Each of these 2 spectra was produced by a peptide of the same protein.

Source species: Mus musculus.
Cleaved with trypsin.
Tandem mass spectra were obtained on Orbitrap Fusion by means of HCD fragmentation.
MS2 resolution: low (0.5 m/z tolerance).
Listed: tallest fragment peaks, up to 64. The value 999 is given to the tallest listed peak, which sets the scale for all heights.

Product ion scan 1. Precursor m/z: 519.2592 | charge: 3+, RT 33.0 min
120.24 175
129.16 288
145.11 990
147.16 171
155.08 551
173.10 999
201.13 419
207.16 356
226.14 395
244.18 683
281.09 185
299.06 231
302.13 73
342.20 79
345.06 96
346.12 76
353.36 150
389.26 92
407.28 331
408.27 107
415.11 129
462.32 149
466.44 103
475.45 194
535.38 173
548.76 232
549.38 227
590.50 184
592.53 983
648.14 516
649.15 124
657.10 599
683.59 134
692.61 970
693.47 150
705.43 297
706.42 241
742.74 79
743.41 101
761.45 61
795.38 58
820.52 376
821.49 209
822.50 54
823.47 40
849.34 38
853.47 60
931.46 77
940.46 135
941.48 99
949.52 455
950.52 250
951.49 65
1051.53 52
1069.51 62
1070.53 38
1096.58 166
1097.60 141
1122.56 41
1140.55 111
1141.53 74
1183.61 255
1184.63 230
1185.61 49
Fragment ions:
147.16,y1 +K
407.28,y3 +YP
535.38,y4 +K
705.43,y6 +GL
353.36,y6²⁺
820.52,y7 +D
949.52,y8 +E
475.45,y8²⁺
1096.58,y9 +F
548.76,y9²⁺
1183.61,y10 +S
592.53,y10²⁺
692.61,y12²⁺ +AE
742.74,y13²⁺ +T
173.10,b2 +AT
129.16,y1-H2O
389.26,y3-H2O
931.46,y8-H2O
466.44,y8-H2O²⁺
683.59,y12-H2O²⁺
155.08,b2-H2O
145.11,a2
226.14,y2-H2O or b3-H2O
244.18,y2 or b3
657.10,y11²⁺ or b12²⁺
120.24,immonium F
408.27,y3 13C
821.49,y7 13C
950.52,y8 13C
1097.60,y9 13C
1184.63,y10 13C
Assignment: ATAESFEDGLKYPK
Certainty: very strong

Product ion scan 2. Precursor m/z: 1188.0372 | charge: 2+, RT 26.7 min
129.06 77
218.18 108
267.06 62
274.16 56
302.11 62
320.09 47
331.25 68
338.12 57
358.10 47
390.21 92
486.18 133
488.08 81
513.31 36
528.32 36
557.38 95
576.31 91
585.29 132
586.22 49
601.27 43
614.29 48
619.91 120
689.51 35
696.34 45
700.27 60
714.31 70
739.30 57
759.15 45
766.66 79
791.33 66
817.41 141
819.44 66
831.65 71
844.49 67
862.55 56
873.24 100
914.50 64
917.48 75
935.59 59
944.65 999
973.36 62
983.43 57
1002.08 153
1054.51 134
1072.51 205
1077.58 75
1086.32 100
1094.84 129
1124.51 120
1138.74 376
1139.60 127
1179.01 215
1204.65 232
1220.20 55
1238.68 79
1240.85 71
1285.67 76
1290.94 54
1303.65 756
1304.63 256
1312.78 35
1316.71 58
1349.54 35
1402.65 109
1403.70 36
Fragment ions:
218.18,y2 +AK
390.21,y4 +GD
576.31,y6 +GE
791.33,y8 +SK
862.55,y9 +A
1077.58,y11 +NT
1303.65,y13 +PE
1402.65,y14 +V
831.65,y16²⁺ +MQ
944.65,y18²⁺ +PE
1002.08,y19²⁺ +D
274.16,b3 +ADS
488.08,b5 +VD
585.29,b6 +P
714.31,b7 +E
973.36,b9 +MQ
1072.51,b10 +V
129.06,y1-H2O
844.49,y9-H2O
1285.67,y13-H2O
1086.32,y21-H2O²⁺
696.34,b7-H2O
1054.51,b10-H2O
557.38,a6
817.41,a8
1179.01,precursor-H2O²⁺
586.22,b6 13C
1304.63,y13 13C
1403.70,y14 13C
Assignment: ADSVDPEMQVPENTASKGEGDAK
Certainty: very strong

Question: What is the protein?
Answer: Nuclear receptor corepressor 1 (Ncor1, Q60974).